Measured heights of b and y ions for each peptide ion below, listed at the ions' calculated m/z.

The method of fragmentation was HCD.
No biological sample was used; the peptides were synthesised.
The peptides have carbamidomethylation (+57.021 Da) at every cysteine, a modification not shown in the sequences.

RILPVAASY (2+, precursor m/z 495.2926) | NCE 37
182.08	76	y1
240.67	11	b4(2+)
269.11	47	y2
270.19	4	b2
290.20	2	b5(2+)
325.72	3	b6(2+)
383.28	36	b3
480.33	3	b4
579.40	65	b5
650.43	100	b6
721.47	43	b7
808.50	15	b8

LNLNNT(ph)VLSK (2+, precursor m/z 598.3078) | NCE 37
147.11	22	y1
228.13	100	b2
234.14	50	y2
341.22	6	b3
347.23	40	y3
446.30	22	y4
484.74	1	y8(2+)
741.35	8	y6
855.40	16	y7
968.48	13	y8
1082.52	3	y9

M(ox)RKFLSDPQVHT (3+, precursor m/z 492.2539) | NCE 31
120.07	8	y1
257.12	68	y2
290.16	12	b4(2+)
291.16	43	y5(2+)
304.14	6	b2
346.70	17	b5(2+)
356.19	23	y3
390.22	13	b6(2+)
432.24	15	b3
447.73	76	b7(2+)
448.73	6	y8(2+)
484.25	9	y4
496.26	4	b8(2+)
560.28	53	b9(2+)
579.31	29	b4
581.30	100	y5
609.82	22	b10(2+)
692.39	7	b5
696.33	12	y6
779.42	6	b6
783.36	20	y7
894.45	23	b7
896.45	3	y8
1119.56	3	b9